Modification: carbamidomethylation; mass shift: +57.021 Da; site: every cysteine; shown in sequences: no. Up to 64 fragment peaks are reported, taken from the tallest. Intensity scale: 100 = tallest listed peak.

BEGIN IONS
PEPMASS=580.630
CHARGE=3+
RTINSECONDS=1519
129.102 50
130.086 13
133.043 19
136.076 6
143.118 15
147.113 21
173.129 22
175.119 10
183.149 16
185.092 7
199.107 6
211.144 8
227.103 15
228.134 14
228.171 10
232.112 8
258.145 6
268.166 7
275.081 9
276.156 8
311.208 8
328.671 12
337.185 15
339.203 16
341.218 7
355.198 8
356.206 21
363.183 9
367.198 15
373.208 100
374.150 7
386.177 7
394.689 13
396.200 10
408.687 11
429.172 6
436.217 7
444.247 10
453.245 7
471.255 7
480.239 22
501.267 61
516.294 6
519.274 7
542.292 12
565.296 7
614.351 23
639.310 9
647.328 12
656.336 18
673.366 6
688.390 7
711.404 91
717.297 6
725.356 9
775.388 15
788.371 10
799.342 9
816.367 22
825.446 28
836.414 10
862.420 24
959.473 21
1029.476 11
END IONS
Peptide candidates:
1) VKQDANCVNPLGAPEK 0.99
Calculated monoisotopic mass: 1738.8672 Da
Intensity explained: 67%
From protein: Receptor-type tyrosine-protein phosphatase C (PTPRC, P08575)
Stretches of unproven order: V1-K2, Q3-D4
Fragment ions:
- y1, 147.113
- y2, 276.156
- y3, 373.208
- y4, 444.247
- y5, 501.267
- y6, 614.351
- y7, 711.404
- y7^2+, 356.206
- y8, 825.446
- b2, 228.171
- b4, 471.255
- b5, 542.292
- b6, 656.336
- b6^2+, 328.671
- b7, 816.367
- b7^2+, 408.687
- b9, 1029.476
- y1-H2O, 129.102
- y1-NH3, 130.086
- y2-H2O, 258.145
- y3-H2O, 355.198
- b2-NH3, 211.144
- b3-NH3, 339.203
- b4-H2O, 453.245
- b6-NH3, 639.310
- b7-NH3, 799.342
- a7, 788.371
- int. PE-CO, 199.107
- int. PE, 227.103
- int. PLG, 268.166
- int. NC, 275.081
- int. NCV, 374.150
- int. QDAN, 429.172
- int. PLGAPE, 565.296
- imm(C(cam)), 133.043

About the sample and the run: The biological source of the sample is Homo sapiens. Sample details: clinical group: histologically normal; time: adult; material: CD4+ T cells; extract: basic reversed-phase peptide fractionation; method: basic reversed-phase fractionation, LTQ Orbitrap Elite; fraction: 17. The sample was digested using trypsin. Fragmented using HCD.